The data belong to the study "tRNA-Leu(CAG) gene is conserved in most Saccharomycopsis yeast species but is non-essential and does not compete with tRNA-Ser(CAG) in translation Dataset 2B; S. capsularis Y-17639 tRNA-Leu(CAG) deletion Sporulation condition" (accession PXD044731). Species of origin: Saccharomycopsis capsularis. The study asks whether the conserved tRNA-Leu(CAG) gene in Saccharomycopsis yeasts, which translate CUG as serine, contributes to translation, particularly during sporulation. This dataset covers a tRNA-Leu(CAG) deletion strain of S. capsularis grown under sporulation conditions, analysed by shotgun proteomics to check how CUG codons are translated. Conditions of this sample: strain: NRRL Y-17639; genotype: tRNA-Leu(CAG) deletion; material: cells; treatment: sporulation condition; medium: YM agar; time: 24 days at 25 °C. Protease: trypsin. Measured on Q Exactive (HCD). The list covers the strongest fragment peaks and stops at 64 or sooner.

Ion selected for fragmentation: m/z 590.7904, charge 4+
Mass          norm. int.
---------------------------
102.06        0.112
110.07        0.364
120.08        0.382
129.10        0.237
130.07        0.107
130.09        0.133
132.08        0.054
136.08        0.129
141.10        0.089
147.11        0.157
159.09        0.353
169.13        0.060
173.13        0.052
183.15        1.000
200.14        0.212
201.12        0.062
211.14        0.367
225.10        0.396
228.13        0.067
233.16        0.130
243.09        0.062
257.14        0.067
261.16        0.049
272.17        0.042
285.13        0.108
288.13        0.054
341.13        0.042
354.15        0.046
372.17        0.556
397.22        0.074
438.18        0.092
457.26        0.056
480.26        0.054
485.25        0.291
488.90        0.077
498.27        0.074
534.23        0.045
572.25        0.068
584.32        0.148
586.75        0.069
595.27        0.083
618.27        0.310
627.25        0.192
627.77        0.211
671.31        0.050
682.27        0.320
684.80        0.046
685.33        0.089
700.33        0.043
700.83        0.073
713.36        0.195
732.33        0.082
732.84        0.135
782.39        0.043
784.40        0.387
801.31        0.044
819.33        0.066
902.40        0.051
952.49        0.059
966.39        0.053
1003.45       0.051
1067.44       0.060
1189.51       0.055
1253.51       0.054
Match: SHFIVEALPIWTFHPM[+15.9949]C[+57.0215]MK
Posterior probability: 95%
Close rivals: SHFIVEALPIWTFHPMC[+57.0215]M[+15.9949]K (5%)
These differ only in where the modification sits.
Chemical formula: C110H162N26O26S3
Calculated monoisotopic mass: 2359.1316 Da
Mass error: +0.4 ppm
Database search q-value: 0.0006
Measured neutral mass: 2359.132 Da
Order not shown by the fragments: S1-H2, P9-I10, P15-M16, C17-M18
Ions assigned (top candidate):
Imm-E: 102.06
Imm-H: 110.07
Imm-F: 120.08
y1-H2O: 129.10
y1-NH3: 130.09
y1: 147.11
Imm-W: 159.09
int. LP-CO: 183.15
int. LP: 211.14
b2: 225.10
int. FI-CO: 233.16
int. HF-CO: 257.14
int. FI: 261.16
int. HF: 285.13
int. WT: 288.13
b3-H2O: 354.15
b3: 372.17
int. PIW: 397.22
y3: 438.18
a4: 457.26
b4: 485.25
int. PIWT: 498.27
y8^2: 534.23
b5: 584.32
y5-CH4SO: 618.27
y5: 682.27
y11-CH4SO^2: 700.33
y11-CH4SO^2+i: 700.83
b6: 713.36
y11^2: 732.33
y11^2+i: 732.84
int. PIWTFH: 782.39
b7: 784.40
y6: 819.33
y7-CH4SO: 902.40
y7: 966.39
y8-CH4SO: 1003.45
y8: 1067.44
y9: 1253.51